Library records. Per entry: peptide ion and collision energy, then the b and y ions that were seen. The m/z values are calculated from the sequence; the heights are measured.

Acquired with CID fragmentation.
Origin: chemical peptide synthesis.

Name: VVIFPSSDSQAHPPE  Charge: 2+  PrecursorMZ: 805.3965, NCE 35
> 245.113;0.020 y2
> 312.228;0.100 b3
> 342.166;0.070 y3
> 459.297;0.100 b4
> 479.225;0.030 y4
> 550.262;0.020 y5
> 556.349;0.020 b5
> 576.252;0.370 y11(2+)
> 634.817;0.030 b12(2+)
> 643.381;0.010 b6
> 649.786;0.610 y12(2+)
> 678.321;0.020 y6
> 683.344;0.030 b13(2+)
> 706.328;0.330 y13(2+)
> 730.413;0.080 b7
> 731.870;0.320 b14(2+)
> 755.862;0.050 y14(2+)
> 765.353;0.060 y7
> 845.440;0.020 b8
> 880.380;0.060 y8
> 932.472;0.020 b9
> 967.412;0.050 y9
> 1054.444;0.050 y10
> 1060.531;0.020 b10
> 1131.568;0.030 b11
> 1151.496;1.000 y11
> 1268.627;0.070 b12
> 1298.565;0.200 y12
> 1411.649;0.040 y13

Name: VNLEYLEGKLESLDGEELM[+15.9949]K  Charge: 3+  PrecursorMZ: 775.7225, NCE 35
> 294.148;0.020 y2
> 327.203;0.040 b3
> 407.232;0.040 y3
> 419.187;0.040 y7(2+)
> 456.245;0.070 b4
> 475.729;0.080 y8(2+)
> 519.245;0.090 y9(2+)
> 536.275;0.060 y4
> 580.322;0.040 b10(2+)
> 583.766;0.020 y10(2+)
> 619.309;0.090 b5
> 640.308;0.060 y11(2+)
> 644.843;0.100 b11(2+)
> 665.317;0.090 y5
> 688.359;0.120 b12(2+)
> 704.355;0.120 y12(2+)
> 722.339;0.220 y6
> 732.393;0.140 b6
> 732.866;0.390 y13(2+)
> 744.901;0.300 b13(2+)
> 797.387;0.210 y14(2+)
> 802.414;0.090 b14(2+)
> 830.925;0.030 b15(2+)
> 837.366;1.000 y7
> 853.930;0.380 y15(2+)
> 861.435;0.120 b7
> 895.446;0.070 b16(2+)
> 918.457;0.030 b8
> 935.461;0.590 y16(2+)
> 950.450;0.180 y8
> 959.968;0.030 b17(2+)
> 999.982;0.460 y17(2+)
> 1016.510;0.060 b18(2+)
> 1037.482;0.180 y9
> 1046.552;0.070 b9
> 1056.525;0.560 y18(2+)
> 1090.027;0.060 b19(2+)
> 1113.546;0.080 y19(2+)
> 1159.636;0.060 b10
> 1166.525;0.040 y10
> 1279.609;0.010 y11
> 1288.678;0.100 b11
> 1375.710;0.060 b12
> 1488.794;0.010 b13

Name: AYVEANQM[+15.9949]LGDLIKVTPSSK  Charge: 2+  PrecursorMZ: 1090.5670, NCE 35
> 334.176;0.043 b3
> 418.230;0.826 y4
> 463.219;0.043 b4
> 519.277;0.913 y5
> 534.256;0.087 b5
> 544.322;0.043 y10(2+)
> 618.346;0.391 y6
> 648.299;0.087 b6
> 702.892;0.087 y13(2+)
> 746.441;1.000 y7
> 776.357;0.174 b7
> 781.898;0.043 b14(2+)
> 823.943;0.174 y15(2+)
> 831.432;0.130 b15(2+)
> 859.525;0.783 y8
> 923.393;0.087 b8
> 923.983;0.304 y17(2+)
> 972.609;1.000 y9
> 973.517;0.565 y18(2+)
> 1017.514;0.130 b19(2+)
> 1036.477;0.391 b9
> 1055.048;0.217 y19(2+)
> 1144.657;0.826 y11
> 1208.525;0.348 b11
> 1257.741;0.478 y12
> 1321.609;0.217 b12
> 1404.777;0.304 y13
> 1434.693;0.348 b13
> 1532.835;0.130 y14
> 1562.788;0.087 b14
> 1646.878;0.174 y15
> 1661.857;0.739 b15
> 1717.915;0.087 y16
> 1762.904;0.739 b16

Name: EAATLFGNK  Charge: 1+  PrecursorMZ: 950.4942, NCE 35
> 318.177;0.280 y3
> 373.172;0.170 b4
> 465.246;0.970 y4
> 486.256;0.220 b5
> 578.330;0.500 y5
> 633.324;0.180 b6
> 679.377;1.000 y6
> 690.346;0.410 b7
> 750.414;0.930 y7
> 804.389;0.500 b8
> 821.452;0.390 y8

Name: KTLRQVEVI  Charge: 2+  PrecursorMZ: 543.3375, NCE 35
> 231.170;0.050 y2
> 363.735;0.030 b6(2+)
> 428.766;0.250 y7(2+)
> 459.281;0.010 y4
> 477.790;1.000 b8(2+)
> 499.335;0.020 b4
> 627.394;0.020 b5
> 726.462;0.080 b6
> 743.441;0.010 y6
> 855.505;0.140 b7
> 856.525;0.090 y7
> 954.573;0.040 b8
> 957.573;0.110 y8

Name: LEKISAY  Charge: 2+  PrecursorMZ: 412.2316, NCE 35
> 182.081;0.360 y1
> 243.134;0.350 b2
> 253.118;0.080 y2
> 321.695;0.020 b6(2+)
> 340.150;0.030 y3
> 371.229;0.030 b3
> 453.234;0.040 y4
> 484.313;0.050 b4
> 571.345;0.070 b5
> 581.329;1.000 y5
> 642.382;0.400 b6
> 710.372;0.280 y6

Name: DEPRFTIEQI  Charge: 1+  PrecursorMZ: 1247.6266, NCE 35
> 988.473;0.070 b8
> 1003.557;1.000 y8
> 1116.532;0.020 b9
> 1132.600;0.350 y9

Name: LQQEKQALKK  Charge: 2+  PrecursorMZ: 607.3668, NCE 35
> 242.150;0.480 b2
> 275.208;0.280 y2
> 294.197;0.010 y5(2+)
> 370.208;0.210 b3
> 388.292;0.040 y3
> 413.725;0.050 b7(2+)
> 422.766;0.030 y7(2+)
> 459.329;0.230 y4
> 486.795;0.170 y8(2+)
> 499.251;0.280 b4
> 534.314;0.280 b9(2+)
> 550.825;0.200 y9(2+)
> 587.388;0.580 y5
> 627.346;0.080 b5
> 715.482;0.370 y6
> 755.405;0.210 b6
> 826.442;0.620 b7
> 844.525;0.230 y7
> 939.526;1.000 b8
> 972.584;0.780 y8
> 1067.621;0.370 b9

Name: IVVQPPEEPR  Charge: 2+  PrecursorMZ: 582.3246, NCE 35
> 213.160;0.130 b2
> 272.172;0.050 y2
> 312.228;0.080 b3
> 314.158;0.020 y5(2+)
> 362.685;0.150 y6(2+)
> 401.214;0.010 y3
> 426.714;0.030 y7(2+)
> 440.287;0.260 b4
> 476.248;0.250 y8(2+)
> 525.783;0.020 y9(2+)
> 537.340;0.020 b5
> 627.310;0.030 y5
> 724.362;1.000 y6
> 852.421;0.120 y7
> 892.477;0.040 b8
> 951.489;0.090 y8

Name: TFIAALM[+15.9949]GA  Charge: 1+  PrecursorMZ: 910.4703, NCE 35
> 294.112;0.042 y3
> 407.196;0.167 y4
> 478.233;0.146 y5
> 504.282;0.146 b5
> 549.270;0.135 y6
> 617.366;0.427 b6
> 764.401;1.000 b7
> 809.423;0.062 y8
> 821.423;0.521 b8

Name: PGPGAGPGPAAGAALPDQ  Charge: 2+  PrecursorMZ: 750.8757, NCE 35
> 262.103;0.030 y2
> 359.156;0.560 y3
> 380.193;0.050 b5
> 437.214;0.020 b6
> 472.240;0.130 y4
> 543.277;0.040 y5
> 591.289;0.010 b8
> 614.314;0.040 y6
> 671.336;0.090 y7
> 742.373;0.060 y8
> 759.378;0.010 b10
> 830.416;0.100 b11
> 887.437;0.020 b12
> 910.463;0.020 y10
> 958.474;0.070 b13
> 1029.511;0.170 b14
> 1064.537;0.030 y12
> 1121.559;0.080 y13
> 1142.595;1.000 b15
> 1354.675;0.020 b17

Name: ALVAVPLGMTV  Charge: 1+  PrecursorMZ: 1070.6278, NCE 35
> 355.234;0.020 b4
> 454.302;0.050 b5
> 551.355;0.020 b6
> 617.333;1.000 y6
> 664.439;0.040 b7
> 716.401;0.110 y7
> 721.461;0.040 b8
> 787.438;0.040 y8
> 852.501;0.260 b9
> 886.507;0.020 y9
> 953.549;0.180 b10

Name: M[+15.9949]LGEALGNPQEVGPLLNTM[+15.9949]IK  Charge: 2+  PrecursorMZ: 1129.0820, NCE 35
> 447.191;0.020 b4
> 508.280;0.040 y4
> 518.228;0.020 b5
> 622.323;0.110 y5
> 631.312;0.070 b6
> 688.333;0.040 b7
> 728.397;0.020 y13(2+)
> 735.407;0.070 y6
> 785.419;0.160 y14(2+)
> 802.376;0.160 b8
> 870.472;0.020 y16(2+)
> 905.990;0.030 y17(2+)
> 945.544;0.180 y8
> 999.022;0.060 y19(2+)
> 1002.565;1.000 y9
> 1027.488;0.040 b10
> 1101.634;0.200 y10
> 1156.530;0.080 b11
> 1230.676;0.100 y11
> 1255.599;0.430 b12
> 1312.620;0.070 b13
> 1358.735;0.020 y12
> 1455.788;0.680 y13
> 1522.757;0.040 b15
> 1569.830;0.090 y14
> 1626.852;0.210 y15
> 1635.841;0.060 b16
> 1739.936;0.050 y16
> 1749.884;0.030 b17
> 1810.973;0.020 y17